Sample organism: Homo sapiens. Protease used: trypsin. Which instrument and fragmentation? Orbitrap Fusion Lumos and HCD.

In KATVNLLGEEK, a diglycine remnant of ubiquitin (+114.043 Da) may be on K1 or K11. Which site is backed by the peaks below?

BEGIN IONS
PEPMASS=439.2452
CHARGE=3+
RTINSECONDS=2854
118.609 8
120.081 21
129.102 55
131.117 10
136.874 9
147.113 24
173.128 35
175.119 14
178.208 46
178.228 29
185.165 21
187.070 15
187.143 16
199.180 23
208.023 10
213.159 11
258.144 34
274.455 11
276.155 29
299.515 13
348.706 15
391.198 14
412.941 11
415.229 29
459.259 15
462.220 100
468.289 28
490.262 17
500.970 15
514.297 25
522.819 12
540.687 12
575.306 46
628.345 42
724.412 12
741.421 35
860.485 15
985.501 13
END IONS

With the modification at K1, the peptide reads K(+114.04)ATVNLLGEEK. The site that agrees with y4 at 462.220, y5 at 575.306 and b5 at 628.345 is K1 and not K11.

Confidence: near certain
Assignments: 462.220 y4, 129.102 y1-H2O, 575.306 y5, 628.345 b5, 741.421 b6, 258.144 y2-H2O, 276.155 y2, 415.229 b3, 514.297 b4, 147.113 y1, 187.070 int(GE)